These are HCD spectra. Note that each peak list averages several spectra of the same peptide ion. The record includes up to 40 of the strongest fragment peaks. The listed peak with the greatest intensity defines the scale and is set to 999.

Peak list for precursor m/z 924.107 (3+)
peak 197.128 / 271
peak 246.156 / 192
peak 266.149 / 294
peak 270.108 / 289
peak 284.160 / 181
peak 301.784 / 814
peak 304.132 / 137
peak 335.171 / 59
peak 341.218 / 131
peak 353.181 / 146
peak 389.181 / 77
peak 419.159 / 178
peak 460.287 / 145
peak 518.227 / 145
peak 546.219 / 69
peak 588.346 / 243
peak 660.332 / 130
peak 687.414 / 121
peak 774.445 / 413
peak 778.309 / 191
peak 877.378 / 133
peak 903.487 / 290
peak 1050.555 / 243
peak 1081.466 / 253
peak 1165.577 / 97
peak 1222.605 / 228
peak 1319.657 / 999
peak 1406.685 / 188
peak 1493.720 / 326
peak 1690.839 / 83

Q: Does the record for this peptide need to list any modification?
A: Yes. On the peptide: oxidation on M1.

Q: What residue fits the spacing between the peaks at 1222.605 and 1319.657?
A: The spacing comes out at 97.052. That corresponds to proline (P), residue mass 97.053.

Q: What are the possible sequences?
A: M[Oxidation]GVDVMEVGFPVSSPGDFESVQTIAR
How sure: 99%

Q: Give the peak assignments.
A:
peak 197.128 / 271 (int PV)
peak 246.156 / 192 (y2)
peak 266.149 / 294 (int PVS-H2O)
peak 270.108 / 289 (int PGD)
peak 284.160 / 181 (int PVS)
peak 301.784 / 814 (n/a)
peak 304.132 / 137 (b3)
peak 335.171 / 59 (n/a)
peak 341.218 / 131 (n/a)
peak 353.181 / 146 (n/a)
peak 389.181 / 77 (n/a)
peak 419.159 / 178 (b4)
peak 460.287 / 145 (y4)
peak 518.227 / 145 (b5)
peak 546.219 / 69 (int PGDFE)
peak 588.346 / 243 (y5)
peak 660.332 / 130 (y12 2+)
peak 687.414 / 121 (y6)
peak 774.445 / 413 (y7)
peak 778.309 / 191 (b7)
peak 877.378 / 133 (b8)
peak 903.487 / 290 (y8)
peak 1050.555 / 243 (y9)
peak 1081.466 / 253 (b10)
peak 1165.577 / 97 (y10)
peak 1222.605 / 228 (y11)
peak 1319.657 / 999 (y12)
peak 1406.685 / 188 (y13)
peak 1493.720 / 326 (y14)
peak 1690.839 / 83 (n/a)

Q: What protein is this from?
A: 2-isopropylmalate synthase (leuA, P09151), residues 38 to 63.

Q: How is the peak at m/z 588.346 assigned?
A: It is y5 at m/z 588.346: the last 5 residues (QTIAR), charge 1+.

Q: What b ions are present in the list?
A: b3, b4, b5, b7, b8 and b10.